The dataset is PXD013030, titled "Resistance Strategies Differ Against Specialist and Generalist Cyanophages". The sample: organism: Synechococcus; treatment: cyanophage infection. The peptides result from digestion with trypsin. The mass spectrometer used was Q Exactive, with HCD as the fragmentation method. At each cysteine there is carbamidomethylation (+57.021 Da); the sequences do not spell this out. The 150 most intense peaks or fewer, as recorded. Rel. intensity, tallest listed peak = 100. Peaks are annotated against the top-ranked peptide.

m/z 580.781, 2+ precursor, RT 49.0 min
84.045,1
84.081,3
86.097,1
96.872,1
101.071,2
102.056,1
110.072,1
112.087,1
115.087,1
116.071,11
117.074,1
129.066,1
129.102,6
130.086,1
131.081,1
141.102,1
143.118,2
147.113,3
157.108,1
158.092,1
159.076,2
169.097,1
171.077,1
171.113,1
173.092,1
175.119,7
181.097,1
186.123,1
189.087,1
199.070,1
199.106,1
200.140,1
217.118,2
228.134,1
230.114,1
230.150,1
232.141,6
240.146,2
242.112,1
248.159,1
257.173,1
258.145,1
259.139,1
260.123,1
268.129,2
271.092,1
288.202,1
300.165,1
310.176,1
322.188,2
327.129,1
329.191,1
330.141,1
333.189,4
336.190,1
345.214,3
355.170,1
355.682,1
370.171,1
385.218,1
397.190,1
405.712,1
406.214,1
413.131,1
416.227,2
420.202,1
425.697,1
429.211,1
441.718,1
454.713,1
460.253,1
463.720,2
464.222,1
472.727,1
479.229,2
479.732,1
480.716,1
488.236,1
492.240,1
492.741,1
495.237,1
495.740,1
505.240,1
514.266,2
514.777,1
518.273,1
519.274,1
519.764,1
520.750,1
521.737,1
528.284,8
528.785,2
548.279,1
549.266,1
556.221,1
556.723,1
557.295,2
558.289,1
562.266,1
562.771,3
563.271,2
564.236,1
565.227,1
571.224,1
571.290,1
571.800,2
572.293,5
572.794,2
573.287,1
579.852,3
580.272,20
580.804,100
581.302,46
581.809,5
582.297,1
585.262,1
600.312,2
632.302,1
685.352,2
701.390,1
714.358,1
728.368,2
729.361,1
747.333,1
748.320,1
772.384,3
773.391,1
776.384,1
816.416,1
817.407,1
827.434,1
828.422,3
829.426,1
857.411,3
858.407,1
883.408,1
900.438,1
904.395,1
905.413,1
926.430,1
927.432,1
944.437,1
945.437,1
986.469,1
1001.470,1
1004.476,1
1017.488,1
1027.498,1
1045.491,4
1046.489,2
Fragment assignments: 116.071: y(1) +P; 217.118: y(2) +T; 329.191: b(3) +RTA; 416.227: b(4) +S; 600.312: b(6) +PS; 728.368: b(7) +Q; 857.411: b(8) +E; 429.211: b(8)²⁺; 944.437: b(9) +S; 472.727: b(9)²⁺; 1045.491: b(10) +T; 199.106: y(2)-H2O; 240.146: b(2)-H2O; 355.682: b(7)-H2O²⁺; 420.202: b(8)-H2O²⁺; 926.430: b(9)-H2O; 463.720: b(9)-H2O²⁺; 84.045: imm(E-H2O); 101.071: imm(Q); 102.056: imm(E); 112.087: imm(R-NH3); 117.074: y(1) 13C; 464.222: b(9)-H2O²⁺ 13C; 858.407: b(8) 13C; 927.432: b(9)-H2O 13C; 945.437: b(9) 13C; 1046.489: b(10) 13C
Peptide call: RTASPSQESTP, probability 99%
Modifications: none
Molecular formula: C46H77N15O20
Intensity explained: 13%
Backbone bonds with an ion: 7 of 10
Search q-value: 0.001
Precursor neutral mass: 1159.547 Da
Order taken from the database: R1-A3, P5-S6
Apparently also in the isolation window: TGTQSGAPDPTK (2+, m/z 580.28): 147.113: y(1); 159.076: b(2); 248.159: y(2); 260.123: b(3); 345.214: y(3); 557.295: y(5); 685.352: y(7); 772.384: y(8); 900.438: y(9)